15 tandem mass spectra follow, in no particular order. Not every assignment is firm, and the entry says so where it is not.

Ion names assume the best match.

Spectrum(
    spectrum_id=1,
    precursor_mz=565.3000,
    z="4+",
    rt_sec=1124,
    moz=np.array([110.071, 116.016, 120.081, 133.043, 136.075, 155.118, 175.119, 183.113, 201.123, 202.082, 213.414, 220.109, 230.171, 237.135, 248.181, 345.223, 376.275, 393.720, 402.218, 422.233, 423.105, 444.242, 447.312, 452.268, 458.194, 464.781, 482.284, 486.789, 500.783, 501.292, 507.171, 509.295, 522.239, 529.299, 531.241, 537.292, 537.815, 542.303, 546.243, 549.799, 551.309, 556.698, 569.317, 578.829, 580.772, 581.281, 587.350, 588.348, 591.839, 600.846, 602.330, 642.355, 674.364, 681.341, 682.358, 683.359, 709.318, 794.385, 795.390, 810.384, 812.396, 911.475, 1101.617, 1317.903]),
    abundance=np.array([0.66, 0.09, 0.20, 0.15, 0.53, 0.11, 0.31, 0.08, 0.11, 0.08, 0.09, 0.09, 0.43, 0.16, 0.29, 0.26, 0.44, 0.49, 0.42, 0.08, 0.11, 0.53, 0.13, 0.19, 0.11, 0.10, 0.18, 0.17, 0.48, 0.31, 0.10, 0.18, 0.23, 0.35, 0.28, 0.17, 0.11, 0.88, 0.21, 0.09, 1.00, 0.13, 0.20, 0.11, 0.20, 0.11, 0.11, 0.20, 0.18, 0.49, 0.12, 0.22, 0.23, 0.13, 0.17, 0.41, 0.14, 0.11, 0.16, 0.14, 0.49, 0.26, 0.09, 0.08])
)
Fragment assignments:
110.071  Imm-H
175.119  y1
183.113  TV-H2O internal
201.123  TV internal
202.082  NS internal
230.171  cleaved tag
345.223  y3
393.720  b5^2
444.242  b6^2
482.284  y4
500.783  b7^2
542.303  b8-H2O^2
551.309  b8^2
569.317  y5
591.839  b9-H2O^2
600.846  b9^2
674.364  b10^2
683.359  y6
794.385  y14^2
795.390  y7-NH3
812.396  y7
911.475  y8
1101.617  b8
Proposed sequence: [TMT6plex]-RPSTDTITVM[Oxidation]VENSHGLR, confident
Intensity explained: 52%
Measured neutral mass: 2257.171 Da
Termini: one end was not made by the enzyme

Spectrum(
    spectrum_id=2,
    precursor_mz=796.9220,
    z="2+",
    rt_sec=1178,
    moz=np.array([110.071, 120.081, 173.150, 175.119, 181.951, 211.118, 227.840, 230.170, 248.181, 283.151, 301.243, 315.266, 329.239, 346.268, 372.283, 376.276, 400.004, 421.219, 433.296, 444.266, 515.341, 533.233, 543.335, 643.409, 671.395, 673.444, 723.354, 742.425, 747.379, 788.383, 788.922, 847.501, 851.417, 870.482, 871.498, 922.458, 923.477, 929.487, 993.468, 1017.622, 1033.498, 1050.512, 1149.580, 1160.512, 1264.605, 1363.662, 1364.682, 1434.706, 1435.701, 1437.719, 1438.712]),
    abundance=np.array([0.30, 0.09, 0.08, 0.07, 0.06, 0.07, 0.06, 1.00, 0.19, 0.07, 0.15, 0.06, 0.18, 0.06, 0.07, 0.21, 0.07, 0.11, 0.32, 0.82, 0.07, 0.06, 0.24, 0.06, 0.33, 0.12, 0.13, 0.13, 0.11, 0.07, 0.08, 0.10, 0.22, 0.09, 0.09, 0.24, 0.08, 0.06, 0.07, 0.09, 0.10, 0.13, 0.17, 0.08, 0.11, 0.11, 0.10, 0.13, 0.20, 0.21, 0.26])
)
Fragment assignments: no ion series assigned
Proposed sequence: unknown
Measured neutral mass: 1591.829 Da

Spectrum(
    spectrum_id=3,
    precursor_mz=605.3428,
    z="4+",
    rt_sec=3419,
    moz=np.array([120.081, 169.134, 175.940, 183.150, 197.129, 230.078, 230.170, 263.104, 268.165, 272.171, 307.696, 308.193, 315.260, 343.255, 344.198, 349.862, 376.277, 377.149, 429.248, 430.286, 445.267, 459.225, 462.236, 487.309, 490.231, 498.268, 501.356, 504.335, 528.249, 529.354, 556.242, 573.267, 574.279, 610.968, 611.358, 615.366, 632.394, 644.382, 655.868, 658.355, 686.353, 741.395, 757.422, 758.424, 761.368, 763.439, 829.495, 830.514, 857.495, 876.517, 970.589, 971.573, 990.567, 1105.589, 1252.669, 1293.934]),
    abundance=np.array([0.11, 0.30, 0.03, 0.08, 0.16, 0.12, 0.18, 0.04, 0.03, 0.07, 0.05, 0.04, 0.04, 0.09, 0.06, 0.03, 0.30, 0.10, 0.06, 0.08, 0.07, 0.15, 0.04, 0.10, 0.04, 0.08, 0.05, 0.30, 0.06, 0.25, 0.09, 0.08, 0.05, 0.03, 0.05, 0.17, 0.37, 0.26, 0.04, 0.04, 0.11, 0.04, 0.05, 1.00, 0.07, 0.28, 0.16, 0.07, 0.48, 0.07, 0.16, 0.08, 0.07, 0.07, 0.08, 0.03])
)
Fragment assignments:
120.081  Imm-F
169.134  PV-CO internal
197.129  PV internal
230.078  N[Deamidated]N internal
230.170  cleaved tag
263.104  FD internal
315.260  a1
343.255  b1
344.198  PVF internal
376.277  y1
377.149  FDN internal
430.286  b2
459.225  PVFD internal
487.309  y2-NH3
490.231  FDNL internal
501.356  a3
504.335  y2
529.354  b3
573.267  PVFDN internal
615.366  y3-NH3
632.394  y3
644.382  b4
686.353  PVFDNL internal
741.395  b5-NH3
758.424  b5
763.439  y4
829.495  a6
857.495  b6
876.517  y5
970.589  b7
990.567  y6
1105.589  y7
1252.669  y8
Proposed sequence: [TMT6plex]-ISVN[Deamidated]NVLPVFDNLMQQK[TMT6plex], probable
Intensity explained: 82%
Protein: Cathepsin D (CTSD, P07339)
Residues: 206-222
Organism: Homo sapiens
Measured neutral mass: 2417.342 Da

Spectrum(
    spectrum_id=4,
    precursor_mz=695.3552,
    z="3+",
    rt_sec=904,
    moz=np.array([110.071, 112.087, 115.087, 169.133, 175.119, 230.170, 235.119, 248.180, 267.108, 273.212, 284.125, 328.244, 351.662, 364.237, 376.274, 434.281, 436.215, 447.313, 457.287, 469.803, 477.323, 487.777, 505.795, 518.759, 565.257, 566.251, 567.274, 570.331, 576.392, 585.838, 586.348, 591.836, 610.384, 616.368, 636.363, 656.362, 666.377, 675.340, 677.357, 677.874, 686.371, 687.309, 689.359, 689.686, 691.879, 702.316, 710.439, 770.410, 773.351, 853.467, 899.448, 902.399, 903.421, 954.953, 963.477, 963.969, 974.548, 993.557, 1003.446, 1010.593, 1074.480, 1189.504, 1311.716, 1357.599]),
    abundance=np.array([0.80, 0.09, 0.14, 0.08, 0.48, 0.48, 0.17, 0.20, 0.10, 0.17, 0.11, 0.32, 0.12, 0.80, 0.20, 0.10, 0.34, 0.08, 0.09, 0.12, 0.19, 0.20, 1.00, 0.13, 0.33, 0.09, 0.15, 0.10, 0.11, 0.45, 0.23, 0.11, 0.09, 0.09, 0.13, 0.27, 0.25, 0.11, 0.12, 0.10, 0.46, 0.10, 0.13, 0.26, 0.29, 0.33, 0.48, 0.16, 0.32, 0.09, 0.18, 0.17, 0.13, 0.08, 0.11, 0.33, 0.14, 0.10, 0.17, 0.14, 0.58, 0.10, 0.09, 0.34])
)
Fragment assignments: no ion series assigned
Proposed sequence: unassigned
Measured neutral mass: 2083.044 Da

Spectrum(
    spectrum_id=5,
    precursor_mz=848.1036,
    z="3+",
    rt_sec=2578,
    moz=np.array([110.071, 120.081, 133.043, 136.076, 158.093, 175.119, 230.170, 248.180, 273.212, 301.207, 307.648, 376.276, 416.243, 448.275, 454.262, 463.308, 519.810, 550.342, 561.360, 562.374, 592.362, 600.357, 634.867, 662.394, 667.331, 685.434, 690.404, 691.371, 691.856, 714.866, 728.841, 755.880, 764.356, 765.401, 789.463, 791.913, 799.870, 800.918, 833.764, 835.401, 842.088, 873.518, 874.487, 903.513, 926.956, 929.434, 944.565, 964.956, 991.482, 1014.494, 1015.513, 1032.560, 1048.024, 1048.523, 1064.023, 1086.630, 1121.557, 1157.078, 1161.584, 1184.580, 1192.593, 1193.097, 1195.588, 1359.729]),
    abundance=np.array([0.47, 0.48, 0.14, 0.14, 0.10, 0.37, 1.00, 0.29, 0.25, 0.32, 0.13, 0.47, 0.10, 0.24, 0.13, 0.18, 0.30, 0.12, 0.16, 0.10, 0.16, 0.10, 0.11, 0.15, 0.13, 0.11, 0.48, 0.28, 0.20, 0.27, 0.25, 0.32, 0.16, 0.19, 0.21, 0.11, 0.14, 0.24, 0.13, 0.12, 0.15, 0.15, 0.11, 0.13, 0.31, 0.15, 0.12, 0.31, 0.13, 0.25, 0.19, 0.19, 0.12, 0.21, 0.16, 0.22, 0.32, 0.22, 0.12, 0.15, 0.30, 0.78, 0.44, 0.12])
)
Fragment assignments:
120.081  Imm-F
158.093  y1-NH3
175.119  y1
230.170  cleaved tag
273.212  a1
301.207  b1
448.275  b2
561.360  b3
685.434  y7
690.404  b4
755.880  y16^2
789.463  b5
842.088  precursor-H2O^3
873.518  y9
903.513  b6
926.956  y19^2
944.565  y10
991.482  y20^2
1015.513  b7-NH3
1032.560  b7
1048.024  y21^2
1048.523  y21^2 isotope
1086.630  y12
1121.557  y22^2
1161.584  b8
Proposed sequence: [TMT6plex]-AFLEVNEEGSEAAASTAVVIAGR plus a sodium ion in place of a proton (+21.982 Da), site not determined, probable
Protein: Antithrombin-III (SERPINC1, P01008)
Residues: 403-425
Organism: Homo sapiens
Measured neutral mass: 2541.289 Da

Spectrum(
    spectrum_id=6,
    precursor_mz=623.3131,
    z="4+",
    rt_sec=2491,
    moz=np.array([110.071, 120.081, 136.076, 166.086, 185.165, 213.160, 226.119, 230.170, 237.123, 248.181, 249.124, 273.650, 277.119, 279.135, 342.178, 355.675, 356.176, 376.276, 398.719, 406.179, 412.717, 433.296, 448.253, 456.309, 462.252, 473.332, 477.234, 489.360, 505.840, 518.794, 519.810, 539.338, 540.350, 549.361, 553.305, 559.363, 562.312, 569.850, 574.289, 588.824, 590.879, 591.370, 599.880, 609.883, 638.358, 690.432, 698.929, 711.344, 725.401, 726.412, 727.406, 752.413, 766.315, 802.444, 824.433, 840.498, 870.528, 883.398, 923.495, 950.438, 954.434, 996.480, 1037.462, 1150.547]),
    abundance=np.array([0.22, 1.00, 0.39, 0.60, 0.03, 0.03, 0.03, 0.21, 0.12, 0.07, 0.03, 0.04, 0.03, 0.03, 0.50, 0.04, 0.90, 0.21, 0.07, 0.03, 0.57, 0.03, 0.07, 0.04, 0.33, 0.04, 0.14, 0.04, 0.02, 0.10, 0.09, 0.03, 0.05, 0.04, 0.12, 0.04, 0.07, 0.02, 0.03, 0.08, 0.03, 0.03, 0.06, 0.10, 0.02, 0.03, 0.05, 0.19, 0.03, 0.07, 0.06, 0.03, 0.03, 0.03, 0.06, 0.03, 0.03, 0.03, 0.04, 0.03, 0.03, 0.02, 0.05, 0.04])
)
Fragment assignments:
110.071  Imm-H
120.081  Imm-F
136.076  Imm-Y
166.086  y1
185.165  LV-CO internal
213.160  LV internal
230.170  cleaved tag
237.123  y2
356.176  b4^2
412.717  b5^2
462.252  b6^2
477.234  b2
518.794  b7^2
553.305  b8-H2O^2
562.312  b8^2
574.289  b3
588.824  b9-H2O^2
711.344  b4
824.433  b5
923.495  b6
Proposed sequence: [TMT6plex]-C[Carbamidomethyl]SPHLVLSALTSDNHGATYAF, probable
Intensity explained: 68%
Protein: Hemopexin (HPX, P02790)
Residues: 257-277
Organism: Homo sapiens
Measured neutral mass: 2489.223 Da
Termini: one end was not made by the enzyme

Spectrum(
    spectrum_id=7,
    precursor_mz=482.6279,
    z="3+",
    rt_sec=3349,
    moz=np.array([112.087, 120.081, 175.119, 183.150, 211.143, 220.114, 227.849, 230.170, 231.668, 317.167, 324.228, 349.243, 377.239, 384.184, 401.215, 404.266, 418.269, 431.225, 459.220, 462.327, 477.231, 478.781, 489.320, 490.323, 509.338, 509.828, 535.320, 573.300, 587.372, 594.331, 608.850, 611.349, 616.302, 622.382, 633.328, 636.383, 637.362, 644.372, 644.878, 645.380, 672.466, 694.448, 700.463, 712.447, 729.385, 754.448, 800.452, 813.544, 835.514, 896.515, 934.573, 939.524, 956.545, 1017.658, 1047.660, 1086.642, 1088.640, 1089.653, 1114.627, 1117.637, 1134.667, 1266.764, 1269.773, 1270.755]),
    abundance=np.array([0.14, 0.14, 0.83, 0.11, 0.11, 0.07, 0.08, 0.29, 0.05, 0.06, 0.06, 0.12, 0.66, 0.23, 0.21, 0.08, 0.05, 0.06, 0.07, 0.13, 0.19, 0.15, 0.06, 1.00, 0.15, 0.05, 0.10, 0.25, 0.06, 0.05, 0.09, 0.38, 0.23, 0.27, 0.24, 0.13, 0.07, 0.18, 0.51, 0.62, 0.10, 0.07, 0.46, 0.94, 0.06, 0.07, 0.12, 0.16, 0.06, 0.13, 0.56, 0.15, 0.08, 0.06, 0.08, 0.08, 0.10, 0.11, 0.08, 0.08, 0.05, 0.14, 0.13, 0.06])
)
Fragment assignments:
112.087  Imm-R-NH3
120.081  Imm-F
175.119  y1
230.170  cleaved tag
317.167  y5^2
324.228  IPL internal
349.243  a1
377.239  b1
459.220  PIPE[Cation:Na] internal
462.327  a2
478.781  y8^2
490.323  b2
535.320  y9^2
587.372  b3
616.302  y5-NH3
633.328  y5
672.466  a4
700.463  b4
729.385  y6-NH3
813.544  b5
939.524  y8-NH3
956.545  y8
Proposed sequence: [TMT6plex]-FIPLIPIPER plus a sodium ion in place of a proton (+21.982 Da), site not determined, probable
Protein: Contactin-1 (CNTN1, Q12860)
Residues: 226-235
Organism: Homo sapiens
Measured neutral mass: 1444.862 Da

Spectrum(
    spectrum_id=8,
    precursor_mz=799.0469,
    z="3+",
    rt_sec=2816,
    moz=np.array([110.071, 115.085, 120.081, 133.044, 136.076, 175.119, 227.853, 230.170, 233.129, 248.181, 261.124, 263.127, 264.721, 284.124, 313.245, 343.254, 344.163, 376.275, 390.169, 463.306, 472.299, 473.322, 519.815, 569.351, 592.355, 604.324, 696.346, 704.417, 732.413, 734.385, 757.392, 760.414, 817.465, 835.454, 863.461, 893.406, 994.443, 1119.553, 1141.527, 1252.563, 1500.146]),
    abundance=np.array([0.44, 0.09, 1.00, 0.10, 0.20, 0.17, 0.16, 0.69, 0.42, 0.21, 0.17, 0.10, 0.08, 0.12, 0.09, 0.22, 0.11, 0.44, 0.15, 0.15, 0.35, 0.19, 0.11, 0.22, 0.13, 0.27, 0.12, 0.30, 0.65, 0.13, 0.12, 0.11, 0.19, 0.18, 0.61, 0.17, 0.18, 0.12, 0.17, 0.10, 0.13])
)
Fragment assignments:
120.081  Imm-F
133.044  Imm-C(cam)
136.076  Imm-Y
175.119  y1
230.170  cleaved tag
233.129  PY-CO internal
261.124  PY internal
343.254  b1
390.169  EPY internal
472.299  b2
569.351  b3
604.324  y5
704.417  a4
732.413  b4
835.454  a5
863.461  b5
893.406  y7
994.443  y8
1141.527  y9
1252.563  y10-H2O
Proposed sequence: [TMT6plex]-IEPYMPYEFTC[Carbamidomethyl]EGMLQR with an M+2 precursor, confident
Intensity explained: 65%
Protein: Alpha-1,6-mannosylglycoprotein 6-beta-N-acetylglucosaminyltransferase A (MGAT5, Q09328)
Residues: 599-615
Organism: Homo sapiens
Measured neutral mass: 2394.119 Da (M+2 peak)

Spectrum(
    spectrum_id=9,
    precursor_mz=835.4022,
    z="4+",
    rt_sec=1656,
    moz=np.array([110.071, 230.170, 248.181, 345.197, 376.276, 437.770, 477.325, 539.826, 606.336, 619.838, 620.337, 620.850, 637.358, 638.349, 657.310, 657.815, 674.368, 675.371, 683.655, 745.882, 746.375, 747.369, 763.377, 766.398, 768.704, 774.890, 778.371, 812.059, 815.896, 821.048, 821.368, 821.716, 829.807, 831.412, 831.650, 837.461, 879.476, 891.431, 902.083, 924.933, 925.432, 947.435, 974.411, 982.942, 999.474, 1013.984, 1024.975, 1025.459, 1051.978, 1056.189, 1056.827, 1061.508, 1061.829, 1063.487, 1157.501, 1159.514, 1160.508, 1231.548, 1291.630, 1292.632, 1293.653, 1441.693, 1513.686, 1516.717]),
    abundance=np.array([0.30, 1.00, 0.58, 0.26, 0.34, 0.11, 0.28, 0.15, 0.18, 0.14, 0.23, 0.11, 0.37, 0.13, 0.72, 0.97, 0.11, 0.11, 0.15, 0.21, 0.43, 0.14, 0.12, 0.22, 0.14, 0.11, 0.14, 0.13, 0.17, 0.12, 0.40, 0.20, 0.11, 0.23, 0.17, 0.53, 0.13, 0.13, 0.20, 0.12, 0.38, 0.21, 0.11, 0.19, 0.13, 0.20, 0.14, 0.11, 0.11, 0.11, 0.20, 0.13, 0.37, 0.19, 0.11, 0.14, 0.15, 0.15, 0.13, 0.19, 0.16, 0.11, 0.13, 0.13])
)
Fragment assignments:
110.071  Imm-H
230.170  cleaved tag
345.197  b1
376.276  y1
437.770  b4^2
477.325  y2
539.826  b6^2
619.838  b7^2
620.337  y3-NH3
637.358  y3
657.310  y9^2
657.815  y9^2 isotope
745.882  b9^2
766.398  y4
879.476  y5
924.933  y14^2
1159.514  y18^2
Proposed sequence: [TMT6plex]-DK[TMT6plex]ATFGC[Carbamidomethyl]HDGYSLDGPEEIEC[Carbamidomethyl]TK[TMT6plex] with a sodium ion in place of a proton (+21.982 Da); the site is not settled, probable
Protein: Beta-2-glycoprotein 1 (APOH, P02749)
Residues: 228-250
Organism: Homo sapiens
Measured neutral mass: 3337.580 Da

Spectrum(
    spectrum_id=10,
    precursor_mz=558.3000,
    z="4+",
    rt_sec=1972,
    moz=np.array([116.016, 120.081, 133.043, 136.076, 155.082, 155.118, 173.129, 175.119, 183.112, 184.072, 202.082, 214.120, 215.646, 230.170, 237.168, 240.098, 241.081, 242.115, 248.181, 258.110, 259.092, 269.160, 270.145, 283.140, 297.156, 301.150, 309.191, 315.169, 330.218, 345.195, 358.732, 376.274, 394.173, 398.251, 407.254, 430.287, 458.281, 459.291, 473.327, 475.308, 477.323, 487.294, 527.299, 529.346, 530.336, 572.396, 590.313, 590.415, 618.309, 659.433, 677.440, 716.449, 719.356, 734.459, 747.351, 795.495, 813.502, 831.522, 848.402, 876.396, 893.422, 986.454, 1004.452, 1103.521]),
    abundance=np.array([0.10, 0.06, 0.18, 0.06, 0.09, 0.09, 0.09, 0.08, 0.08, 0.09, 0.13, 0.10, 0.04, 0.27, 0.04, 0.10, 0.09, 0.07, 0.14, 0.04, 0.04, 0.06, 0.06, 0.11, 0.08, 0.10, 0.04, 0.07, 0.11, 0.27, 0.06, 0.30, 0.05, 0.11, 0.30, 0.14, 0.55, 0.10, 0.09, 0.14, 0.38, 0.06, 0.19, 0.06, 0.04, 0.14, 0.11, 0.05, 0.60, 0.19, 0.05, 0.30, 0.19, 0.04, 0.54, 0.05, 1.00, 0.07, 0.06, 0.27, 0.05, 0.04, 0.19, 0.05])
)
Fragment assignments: no ion series assigned
Proposed sequence: no peptide assigned
Measured neutral mass: 2229.171 Da

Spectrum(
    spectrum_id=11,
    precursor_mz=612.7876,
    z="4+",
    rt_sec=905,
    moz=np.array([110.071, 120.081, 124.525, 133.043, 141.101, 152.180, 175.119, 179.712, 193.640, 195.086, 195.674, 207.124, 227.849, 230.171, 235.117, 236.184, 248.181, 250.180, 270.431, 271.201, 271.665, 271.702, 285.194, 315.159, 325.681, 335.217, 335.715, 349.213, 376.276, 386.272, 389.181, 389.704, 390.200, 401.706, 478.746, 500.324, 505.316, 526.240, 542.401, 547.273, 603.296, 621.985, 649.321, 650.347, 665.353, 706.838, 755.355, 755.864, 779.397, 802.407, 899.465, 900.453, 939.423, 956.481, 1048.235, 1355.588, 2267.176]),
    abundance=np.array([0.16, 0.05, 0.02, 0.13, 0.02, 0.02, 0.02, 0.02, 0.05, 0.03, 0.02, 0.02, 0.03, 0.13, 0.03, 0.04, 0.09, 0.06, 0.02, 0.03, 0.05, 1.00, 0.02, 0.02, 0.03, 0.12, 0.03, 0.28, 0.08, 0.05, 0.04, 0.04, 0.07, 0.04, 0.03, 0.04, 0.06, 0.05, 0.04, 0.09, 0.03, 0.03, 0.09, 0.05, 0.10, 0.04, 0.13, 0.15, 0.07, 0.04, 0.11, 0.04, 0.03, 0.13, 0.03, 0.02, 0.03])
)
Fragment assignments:
110.071  Imm-H
120.081  Imm-F
133.043  Imm-C(cam)
193.640  b1^2
230.171  cleaved tag
250.180  b2^2
325.681  b3^2
376.276  y1
386.272  b1
390.200  b4^2
401.706  y4^2
478.746  y6^2
505.316  y2
547.273  y7^2
649.321  y9^2
650.347  b3
665.353  y3
706.838  y10^2
755.355  y11^2
779.397  b4
802.407  y4
899.465  y5
939.423  b5
956.481  y6
1355.588  b9
Proposed sequence: [TMT6plex]-RIC[Trioxidation]EC[Carbamidomethyl]PDGFHGPHC[Carbamidomethyl]EK[TMT6plex], probable
Intensity explained: 43%
Protein: Wnt inhibitory factor 1 (WIF1, Q9Y5W5)
Residues: 196-211
Organism: Homo sapiens
Measured neutral mass: 2447.121 Da

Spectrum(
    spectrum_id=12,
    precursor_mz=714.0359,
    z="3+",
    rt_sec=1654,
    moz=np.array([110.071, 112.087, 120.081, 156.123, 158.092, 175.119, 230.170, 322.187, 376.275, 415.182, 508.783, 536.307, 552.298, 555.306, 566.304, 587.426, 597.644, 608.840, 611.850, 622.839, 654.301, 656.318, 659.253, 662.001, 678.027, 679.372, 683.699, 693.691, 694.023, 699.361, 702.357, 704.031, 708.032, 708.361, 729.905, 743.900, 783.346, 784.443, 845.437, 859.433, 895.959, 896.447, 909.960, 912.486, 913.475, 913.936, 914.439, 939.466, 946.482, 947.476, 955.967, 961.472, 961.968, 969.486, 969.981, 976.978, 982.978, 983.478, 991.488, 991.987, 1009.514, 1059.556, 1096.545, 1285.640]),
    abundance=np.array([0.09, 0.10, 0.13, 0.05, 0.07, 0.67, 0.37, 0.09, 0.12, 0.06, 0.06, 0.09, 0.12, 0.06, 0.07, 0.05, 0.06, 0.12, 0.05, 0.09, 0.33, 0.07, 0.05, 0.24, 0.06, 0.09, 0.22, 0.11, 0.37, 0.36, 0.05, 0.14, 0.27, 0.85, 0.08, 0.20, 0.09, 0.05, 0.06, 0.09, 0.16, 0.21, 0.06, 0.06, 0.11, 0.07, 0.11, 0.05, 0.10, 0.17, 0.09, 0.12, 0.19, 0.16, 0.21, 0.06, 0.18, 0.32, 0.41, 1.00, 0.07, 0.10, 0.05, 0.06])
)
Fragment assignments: no ion series assigned
Proposed sequence: none found
Measured neutral mass: 2139.086 Da

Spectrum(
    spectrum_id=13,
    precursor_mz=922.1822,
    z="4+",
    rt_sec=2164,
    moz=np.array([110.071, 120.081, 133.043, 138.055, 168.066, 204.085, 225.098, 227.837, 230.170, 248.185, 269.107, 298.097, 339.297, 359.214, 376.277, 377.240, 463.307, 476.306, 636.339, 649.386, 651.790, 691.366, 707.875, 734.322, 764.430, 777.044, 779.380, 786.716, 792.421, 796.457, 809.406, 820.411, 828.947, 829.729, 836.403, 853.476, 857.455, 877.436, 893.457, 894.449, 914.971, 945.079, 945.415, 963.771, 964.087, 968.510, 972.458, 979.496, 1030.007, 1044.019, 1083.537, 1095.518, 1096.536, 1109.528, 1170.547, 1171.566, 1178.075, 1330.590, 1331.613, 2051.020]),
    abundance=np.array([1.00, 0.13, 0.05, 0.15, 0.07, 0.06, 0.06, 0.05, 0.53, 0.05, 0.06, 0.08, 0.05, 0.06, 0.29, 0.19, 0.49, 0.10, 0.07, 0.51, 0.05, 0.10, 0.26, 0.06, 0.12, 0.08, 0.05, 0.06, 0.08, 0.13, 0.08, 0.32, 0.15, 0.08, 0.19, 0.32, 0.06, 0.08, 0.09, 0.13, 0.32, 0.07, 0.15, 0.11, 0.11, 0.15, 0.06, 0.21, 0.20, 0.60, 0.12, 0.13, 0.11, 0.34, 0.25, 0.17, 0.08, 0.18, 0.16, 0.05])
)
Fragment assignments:
110.071  Imm-H
120.081  Imm-F
133.043  Imm-C(cam)
230.170  cleaved tag
269.107  MH internal
298.097  HC[Carbamidomethyl] internal
376.277  y1
377.240  b1
463.307  y2
476.306  b2
636.339  b3
649.386  y3
707.875  b8^2
734.322  y10^2
764.430  b9^2
796.457  y4
828.947  b10^2
853.476  y5
857.455  b11^2
894.449  b6
914.971  b12^2
963.771  b21^3
968.510  y6
979.496  b13^2
1044.019  b14^2
1083.537  y7
1109.528  b15^2
1170.547  y8
1178.075  b16^2
1330.590  y9
Proposed sequence: [TMT6plex]-FVC[Carbamidomethyl]NSGYK[TMT6plex]IEGDEEMHC[Carbamidomethyl]SDDGFWSK[TMT6plex] with an M+1 precursor, confident
Intensity explained: 70%
Protein: Complement factor H (CFH, P08603)
Residues: 176-200
Organism: Homo sapiens
Measured neutral mass: 3684.700 Da (M+1 peak)

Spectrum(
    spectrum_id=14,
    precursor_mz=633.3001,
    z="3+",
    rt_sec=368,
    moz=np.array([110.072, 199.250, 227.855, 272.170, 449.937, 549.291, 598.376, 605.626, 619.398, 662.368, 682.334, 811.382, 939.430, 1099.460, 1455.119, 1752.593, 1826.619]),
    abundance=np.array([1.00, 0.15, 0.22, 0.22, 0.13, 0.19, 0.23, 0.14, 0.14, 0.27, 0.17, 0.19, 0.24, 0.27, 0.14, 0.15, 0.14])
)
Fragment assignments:
110.072  Imm-H
272.170  y2
549.291  b3
598.376  b4-CH4SO
662.368  b4
682.334  y6
811.382  y7
939.430  y8
1099.460  y9
Proposed sequence: [TMT6plex]-M[Oxidation]ATLHC[Carbamidomethyl]QESEGHPR, confident
Intensity explained: 70%
Protein: Junctional adhesion molecule C (JAM3, Q9BX67)
Residues: 155-168
Organism: Homo sapiens
Measured neutral mass: 1896.878 Da

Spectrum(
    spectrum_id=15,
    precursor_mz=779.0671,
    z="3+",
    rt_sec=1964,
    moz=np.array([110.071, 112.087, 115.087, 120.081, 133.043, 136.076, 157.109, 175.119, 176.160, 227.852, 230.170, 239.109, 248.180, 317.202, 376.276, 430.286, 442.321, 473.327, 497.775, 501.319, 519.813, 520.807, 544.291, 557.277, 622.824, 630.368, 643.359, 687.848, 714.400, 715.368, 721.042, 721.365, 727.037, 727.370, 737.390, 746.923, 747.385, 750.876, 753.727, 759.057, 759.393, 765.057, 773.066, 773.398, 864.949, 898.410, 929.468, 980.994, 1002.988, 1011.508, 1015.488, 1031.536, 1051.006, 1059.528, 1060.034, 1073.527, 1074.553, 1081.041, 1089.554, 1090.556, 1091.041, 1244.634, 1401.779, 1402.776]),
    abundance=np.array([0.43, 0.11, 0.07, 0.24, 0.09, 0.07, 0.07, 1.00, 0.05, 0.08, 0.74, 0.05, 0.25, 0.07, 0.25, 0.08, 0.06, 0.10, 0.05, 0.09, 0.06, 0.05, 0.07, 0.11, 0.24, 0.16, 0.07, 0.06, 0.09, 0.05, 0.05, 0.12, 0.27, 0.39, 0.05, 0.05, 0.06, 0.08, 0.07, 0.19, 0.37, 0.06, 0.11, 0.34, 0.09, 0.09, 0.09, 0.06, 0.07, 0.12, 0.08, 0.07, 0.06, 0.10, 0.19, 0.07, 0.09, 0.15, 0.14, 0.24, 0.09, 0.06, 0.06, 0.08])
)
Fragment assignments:
110.071  Imm-H
112.087  Imm-R-NH3
120.081  Imm-F
157.109  y1-H2O
175.119  y1
230.170  cleaved tag
317.202  b1
430.286  b2
473.327  a3
497.775  b8^2
501.319  b3
622.824  b10^2
630.368  b4
750.876  b12^2
773.066  precursor-H2O^3
773.398  precursor-NH3^3
864.949  b14^2
929.468  b15^2
1002.988  b16^2
1073.527  y8-H2O
1074.553  y8-NH3
1081.041  b17^2
1244.634  b10
Proposed sequence: [TMT6plex]-SLAELGGHLDQQVEEFRR with a sodium ion in place of a proton (+21.982 Da); the site is not settled, probable
Protein: Apolipoprotein A-IV (APOA4, P06727)
Residues: 288-305
Organism: Homo sapiens
Measured neutral mass: 2334.179 Da

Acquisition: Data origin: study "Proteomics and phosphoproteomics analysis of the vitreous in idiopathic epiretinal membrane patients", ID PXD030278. The sample was prepared from Homo sapiens. Vitreous lysed with protease and phosphatase inhibitors, acetone-precipitated, trypsin-digested, TMT-labelled, high-pH RP fractionated into 9 fractions, IMAC phosphopeptide enrichment; nanoLC-MS/MS on Orbitrap Exploris 480 with FAIMS, DDA HCD. Experimental condition: material: vitreous humor. The protein sample was treated with trypsin for digestion. Data were collected with HCD fragmentation on Orbitrap Exploris 480.